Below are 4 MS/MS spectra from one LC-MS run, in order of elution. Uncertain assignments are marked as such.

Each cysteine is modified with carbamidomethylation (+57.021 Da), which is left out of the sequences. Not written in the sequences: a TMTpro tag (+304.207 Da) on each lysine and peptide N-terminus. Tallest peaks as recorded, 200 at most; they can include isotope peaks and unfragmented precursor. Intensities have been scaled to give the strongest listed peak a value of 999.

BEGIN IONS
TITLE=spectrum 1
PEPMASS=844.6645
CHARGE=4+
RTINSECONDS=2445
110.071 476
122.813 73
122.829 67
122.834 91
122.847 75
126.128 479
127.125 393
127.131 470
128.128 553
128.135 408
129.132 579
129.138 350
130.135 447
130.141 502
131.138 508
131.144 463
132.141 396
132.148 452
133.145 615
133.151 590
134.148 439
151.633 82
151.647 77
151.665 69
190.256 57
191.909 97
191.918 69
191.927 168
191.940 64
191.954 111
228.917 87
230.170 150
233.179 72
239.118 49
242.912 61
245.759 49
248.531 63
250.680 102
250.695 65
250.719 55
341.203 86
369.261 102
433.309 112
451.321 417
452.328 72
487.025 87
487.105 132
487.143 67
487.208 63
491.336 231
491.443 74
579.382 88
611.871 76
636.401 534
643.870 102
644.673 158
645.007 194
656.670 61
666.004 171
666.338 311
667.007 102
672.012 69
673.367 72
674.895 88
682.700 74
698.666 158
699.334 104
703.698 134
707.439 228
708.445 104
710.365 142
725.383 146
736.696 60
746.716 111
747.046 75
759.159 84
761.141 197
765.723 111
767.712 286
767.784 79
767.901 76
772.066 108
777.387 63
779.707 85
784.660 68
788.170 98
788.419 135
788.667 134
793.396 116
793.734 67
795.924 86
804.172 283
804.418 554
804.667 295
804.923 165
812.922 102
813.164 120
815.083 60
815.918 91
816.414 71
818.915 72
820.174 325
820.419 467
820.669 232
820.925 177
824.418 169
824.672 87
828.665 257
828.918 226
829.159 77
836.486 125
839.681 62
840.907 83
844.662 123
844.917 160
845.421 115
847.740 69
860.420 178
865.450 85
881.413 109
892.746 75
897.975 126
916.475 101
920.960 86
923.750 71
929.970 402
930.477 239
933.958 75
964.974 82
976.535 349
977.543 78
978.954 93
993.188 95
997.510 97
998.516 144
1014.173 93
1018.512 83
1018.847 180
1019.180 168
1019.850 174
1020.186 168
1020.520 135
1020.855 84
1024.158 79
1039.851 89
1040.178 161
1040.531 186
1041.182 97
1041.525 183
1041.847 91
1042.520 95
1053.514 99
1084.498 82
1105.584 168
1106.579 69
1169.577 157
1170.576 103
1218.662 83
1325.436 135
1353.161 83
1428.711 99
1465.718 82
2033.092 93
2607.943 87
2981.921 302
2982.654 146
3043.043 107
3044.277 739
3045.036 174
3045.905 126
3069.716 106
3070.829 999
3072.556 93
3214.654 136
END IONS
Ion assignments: {"110.071": "imm(H)", "126.128": "reporter", "127.125": "reporter", "127.131": "reporter", "128.128": "reporter", "128.135": "reporter", "129.132": "reporter", "129.138": "reporter", "130.135": "reporter", "130.141": "reporter", "131.138": "reporter", "131.144": "reporter", "132.141": "reporter", "132.148": "reporter", "133.145": "reporter", "133.151": "reporter", "134.148": "reporter", "369.261": "b_1++", "433.309": "y_1-H2O", "451.321": "y_1", "452.328": "y_1 isotope", "579.382": "y_2", "636.401": "y_3", "643.870": "b_6++", "698.666": "b_13+++", "707.439": "y_4", "708.445": "y_4 isotope", "710.365": "y_10++", "820.174": "prec-H3PO4++++", "820.419": "prec-H3PO4++++ isotope", "820.669": "prec-H3PO4++++ 2nd isotope", "820.925": "prec-H3PO4++++ 3rd isotope", "828.665": "prec-CH4SO++++", "828.918": "prec-CH4SO++++ isotope", "836.486": "y_5", "844.662": "prec++++", "844.917": "prec++++ isotope", "865.450": "b_11-H3PO4++", "929.970": "b_12-H3PO4++", "930.477": "b_12-H3PO4++ isotope", "976.535": "y_7-CH4SO", "977.543": "y_7-CH4SO isotope", "978.954": "b_12++", "998.516": "b_13-H3PO4++", "1040.531": "y_7", "1041.525": "y_7 isotope", "1042.520": "y_7 2nd isotope", "1105.584": "y_8-CH4SO", "1106.579": "y_8-CH4SO isotope", "1169.577": "y_8", "1170.576": "y_8 isotope", "1218.662": "y_9-CH4SO"}
Ranking:
#1 KM(ox)VSSEGS(ph)TESEHLEGM(ox)EAGQK [40%]
#2 KM(ox)VSSEGSTES(ph)EHLEGM(ox)EAGQK [30%]
#3 KM(ox)VSSEGST(ph)ESEHLEGM(ox)EAGQK [20%]

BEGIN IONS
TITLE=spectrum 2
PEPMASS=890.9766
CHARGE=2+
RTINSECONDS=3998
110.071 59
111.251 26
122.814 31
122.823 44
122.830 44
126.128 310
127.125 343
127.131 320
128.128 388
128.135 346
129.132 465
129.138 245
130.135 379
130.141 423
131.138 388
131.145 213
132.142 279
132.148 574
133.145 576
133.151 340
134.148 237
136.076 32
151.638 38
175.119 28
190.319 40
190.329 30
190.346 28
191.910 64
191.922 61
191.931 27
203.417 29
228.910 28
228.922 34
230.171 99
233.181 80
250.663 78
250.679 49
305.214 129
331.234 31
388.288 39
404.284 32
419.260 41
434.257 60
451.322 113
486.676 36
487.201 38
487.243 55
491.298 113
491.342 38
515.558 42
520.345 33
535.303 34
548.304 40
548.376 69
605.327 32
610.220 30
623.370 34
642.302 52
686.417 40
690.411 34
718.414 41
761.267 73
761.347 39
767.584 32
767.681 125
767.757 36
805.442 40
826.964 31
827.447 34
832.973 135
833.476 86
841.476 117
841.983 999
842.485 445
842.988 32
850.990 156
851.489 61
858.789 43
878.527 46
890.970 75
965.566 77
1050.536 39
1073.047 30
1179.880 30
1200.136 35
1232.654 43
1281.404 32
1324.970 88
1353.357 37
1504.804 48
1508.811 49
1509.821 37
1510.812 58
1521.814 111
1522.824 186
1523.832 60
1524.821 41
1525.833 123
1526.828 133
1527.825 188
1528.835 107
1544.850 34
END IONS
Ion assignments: {"126.128": "reporter", "127.125": "reporter", "127.131": "reporter", "128.128": "reporter", "128.135": "reporter", "129.132": "reporter", "129.138": "reporter", "130.135": "reporter", "130.141": "reporter", "131.138": "reporter", "131.145": "reporter", "132.142": "reporter", "132.148": "reporter", "133.145": "reporter", "133.151": "reporter", "134.148": "reporter", "305.214": "tag ion", "419.260": "b_1", "451.322": "y_1", "520.345": "y_2-H3PO4", "548.304": "b_2", "605.327": "b_3", "690.411": "a_4", "718.414": "b_4", "805.442": "b_5", "841.983": "prec-H3PO4++", "842.485": "prec-H3PO4++ isotope", "842.988": "prec-H3PO4++ 2nd isotope", "878.527": "y_6-H3PO4", "890.970": "prec++", "965.566": "y_7-H3PO4", "1050.536": "b_8", "1232.654": "b_10-H3PO4"}
Ranking:
#1 NEGLSSGTLS(ph)K [90%]
#2 NEGLSS(ph)GTLSK [5%]
Error: +6.8 ppm | Bond coverage: 7 of 10

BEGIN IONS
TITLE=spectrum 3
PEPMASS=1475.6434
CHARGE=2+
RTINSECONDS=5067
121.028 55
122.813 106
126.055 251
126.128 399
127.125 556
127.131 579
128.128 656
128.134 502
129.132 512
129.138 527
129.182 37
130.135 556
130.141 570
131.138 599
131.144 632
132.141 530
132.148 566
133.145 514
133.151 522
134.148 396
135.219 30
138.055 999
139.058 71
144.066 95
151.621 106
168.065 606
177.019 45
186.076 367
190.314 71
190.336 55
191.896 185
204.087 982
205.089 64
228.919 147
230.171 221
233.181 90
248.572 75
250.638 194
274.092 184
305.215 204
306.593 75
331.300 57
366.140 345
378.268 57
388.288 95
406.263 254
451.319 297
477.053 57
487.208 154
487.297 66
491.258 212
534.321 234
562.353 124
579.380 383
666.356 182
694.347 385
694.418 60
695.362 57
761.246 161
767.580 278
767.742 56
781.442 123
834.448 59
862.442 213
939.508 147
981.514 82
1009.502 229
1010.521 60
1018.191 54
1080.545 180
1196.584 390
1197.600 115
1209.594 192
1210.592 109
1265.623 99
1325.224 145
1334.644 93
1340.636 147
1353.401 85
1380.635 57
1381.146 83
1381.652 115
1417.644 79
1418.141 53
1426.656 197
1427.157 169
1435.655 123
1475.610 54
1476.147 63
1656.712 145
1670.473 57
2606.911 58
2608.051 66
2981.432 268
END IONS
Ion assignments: {"126.128": "reporter", "127.125": "reporter", "127.131": "reporter", "128.128": "reporter", "128.134": "reporter", "129.132": "reporter", "129.138": "reporter", "130.135": "reporter", "130.141": "reporter", "131.138": "reporter", "131.144": "reporter", "132.141": "reporter", "132.148": "reporter", "133.145": "reporter", "133.151": "reporter", "134.148": "reporter", "305.215": "tag ion", "378.268": "a_1", "406.263": "b_1", "451.319": "y_1", "534.321": "b_2", "562.353": "y_2-NH3", "579.380": "y_2", "666.356": "a_3", "694.347": "b_3", "694.418": "y_3", "781.442": "y_4", "834.448": "a_5", "862.442": "b_5", "939.508": "y_6", "981.514": "a_6", "1009.502": "b_6", "1080.545": "b_7", "1196.584": "y_8", "1209.594": "b_8", "1210.592": "b_8 isotope", "1265.623": "y_9-H3PO4", "1340.636": "b_9", "1426.656": "prec-H3PO4++", "1427.157": "prec-H3PO4++ isotope", "1656.712": "b_12-H3PO4"}
Ranking:
#1 TQCPAFAEMSCS(ph)PCGTSDQK [95%]
Error: +2.0 ppm | Bond coverage: 14 of 19

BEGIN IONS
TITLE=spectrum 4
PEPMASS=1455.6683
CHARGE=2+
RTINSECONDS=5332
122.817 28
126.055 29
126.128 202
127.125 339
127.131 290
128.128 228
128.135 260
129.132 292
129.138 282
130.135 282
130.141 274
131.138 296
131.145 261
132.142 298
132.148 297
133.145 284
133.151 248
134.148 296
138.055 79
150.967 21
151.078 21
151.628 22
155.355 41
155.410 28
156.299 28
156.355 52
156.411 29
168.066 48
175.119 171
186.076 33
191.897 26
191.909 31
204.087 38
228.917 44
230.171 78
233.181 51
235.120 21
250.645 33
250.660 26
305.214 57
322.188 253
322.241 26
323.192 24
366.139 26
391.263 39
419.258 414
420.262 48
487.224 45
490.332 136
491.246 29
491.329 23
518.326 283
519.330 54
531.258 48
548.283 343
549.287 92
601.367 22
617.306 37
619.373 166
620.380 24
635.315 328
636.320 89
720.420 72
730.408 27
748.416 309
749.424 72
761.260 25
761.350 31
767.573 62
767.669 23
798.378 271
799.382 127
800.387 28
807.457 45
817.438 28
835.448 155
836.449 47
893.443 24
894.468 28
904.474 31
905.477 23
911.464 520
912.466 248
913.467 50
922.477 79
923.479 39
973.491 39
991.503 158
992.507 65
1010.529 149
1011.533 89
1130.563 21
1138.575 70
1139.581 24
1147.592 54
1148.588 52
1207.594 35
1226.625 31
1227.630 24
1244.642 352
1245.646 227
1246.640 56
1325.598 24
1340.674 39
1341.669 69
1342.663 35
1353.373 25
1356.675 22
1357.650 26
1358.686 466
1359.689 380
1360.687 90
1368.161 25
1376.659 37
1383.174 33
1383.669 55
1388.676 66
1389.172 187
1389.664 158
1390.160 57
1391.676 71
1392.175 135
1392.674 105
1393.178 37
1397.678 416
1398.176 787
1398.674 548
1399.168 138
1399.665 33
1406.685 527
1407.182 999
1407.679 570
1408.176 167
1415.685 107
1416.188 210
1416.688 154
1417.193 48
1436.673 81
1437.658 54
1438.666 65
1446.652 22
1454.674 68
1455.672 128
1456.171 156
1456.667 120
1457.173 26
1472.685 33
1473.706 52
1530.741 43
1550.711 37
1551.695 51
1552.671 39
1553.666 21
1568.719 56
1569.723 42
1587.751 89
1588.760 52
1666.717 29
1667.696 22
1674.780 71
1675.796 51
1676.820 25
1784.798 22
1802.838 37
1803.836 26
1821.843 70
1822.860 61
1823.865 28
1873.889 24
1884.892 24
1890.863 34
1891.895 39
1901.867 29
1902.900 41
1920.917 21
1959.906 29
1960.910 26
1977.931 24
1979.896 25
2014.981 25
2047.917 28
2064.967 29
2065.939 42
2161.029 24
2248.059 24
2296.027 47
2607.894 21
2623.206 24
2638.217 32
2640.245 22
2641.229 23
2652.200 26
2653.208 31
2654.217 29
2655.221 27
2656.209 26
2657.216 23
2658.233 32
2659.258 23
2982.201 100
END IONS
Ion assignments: {"126.128": "reporter", "127.125": "reporter", "127.131": "reporter", "128.128": "reporter", "128.135": "reporter", "129.132": "reporter", "129.138": "reporter", "130.135": "reporter", "130.141": "reporter", "131.138": "reporter", "131.145": "reporter", "132.142": "reporter", "132.148": "reporter", "133.145": "reporter", "133.151": "reporter", "134.148": "reporter", "175.119": "y_1", "235.120": "internal PH", "305.214": "tag ion", "322.188": "y_2", "323.192": "y_2 isotope", "391.263": "a_1", "419.258": "b_1", "420.262": "b_1 isotope", "490.332": "a_2", "518.326": "b_2", "519.330": "b_2 isotope", "531.258": "y_4-NH3", "548.283": "y_4", "549.287": "y_4 isotope", "601.367": "b_3-H2O", "617.306": "y_5-H2O", "619.373": "b_3", "620.380": "b_3 isotope", "635.315": "y_5", "636.320": "y_5 isotope", "720.420": "a_4", "730.408": "b_4-H2O", "748.416": "b_4", "749.424": "b_4 isotope", "798.378": "y_6", "799.382": "y_6 isotope", "800.387": "y_6 2nd isotope", "807.457": "a_5", "817.438": "b_5-H2O", "835.448": "b_5", "836.449": "b_5 isotope", "904.474": "b_6-H2O", "905.477": "b_6-H2O isotope", "911.464": "y_7", "912.466": "y_7 isotope", "913.467": "y_7 2nd isotope", "922.477": "b_6", "923.479": "b_6 isotope", "991.503": "b_7-H3PO4", "992.507": "b_7-H3PO4 isotope", "1010.529": "y_8", "1011.533": "y_8 isotope", "1130.563": "y_9-NH3", "1138.575": "b_8-H3PO4", "1139.581": "b_8-H3PO4 isotope", "1147.592": "y_9", "1148.588": "y_9 isotope", "1226.625": "y_10-H2O", "1227.630": "y_10-H2O isotope", "1244.642": "y_10", "1245.646": "y_10 isotope", "1246.640": "y_10 2nd isotope", "1340.674": "y_11-H2O", "1341.669": "y_11-NH3", "1342.663": "y_11-NH3 isotope", "1358.686": "y_11", "1359.689": "y_11 isotope", "1360.687": "y_11 2nd isotope", "1406.685": "prec-H3PO4++", "1407.182": "prec-H3PO4++ isotope", "1407.679": "prec-H3PO4++ 2nd isotope", "1408.176": "prec-H3PO4++ 3rd isotope", "1446.652": "prec-H2O++", "1455.672": "prec++", "1456.171": "prec++ isotope", "1456.667": "prec++ 2nd isotope", "1457.173": "prec++ 3rd isotope", "1473.706": "y_12", "1530.741": "y_13", "1568.719": "b_13-H3PO4", "1569.723": "b_13-H3PO4 isotope", "1587.751": "y_14", "1588.760": "y_14 isotope", "1674.780": "y_15", "1675.796": "y_15 isotope", "1802.838": "b_15-H3PO4", "1803.836": "b_15-H3PO4 isotope", "1821.843": "y_16", "1822.860": "y_16 isotope", "1823.865": "y_16 2nd isotope", "1890.863": "y_17-H3PO4", "2014.981": "b_17-H3PO4", "2638.217": "b_22-H3PO4"}
Ranking:
#1 NVTESSS(ph)FSGGDNPHVLYSPEFR [98%]
Error: +0.9 ppm | Bond coverage: 21 of 22

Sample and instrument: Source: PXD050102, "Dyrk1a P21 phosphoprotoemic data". Biological source: Mus musculus. The study characterises knock-in mice carrying a human autism-linked Dyrk1a frameshift mutation (I48K) and tests whether early chronic lithium treatment rescues their phenotypes. Whole-brain phospho-proteomes were compared between wild-type and mutant mice, vehicle- or lithium-treated, at postnatal day 21. Only two fraction runs are deposited, so each run likely holds several conditions. The sample: material: whole brain; time: postnatal day 21; extract: phosphopeptide immunoaffinity enrichment. Protease for the digest: trypsin. Mass spectrometer: Orbitrap Fusion. Fragmentation method: HCD.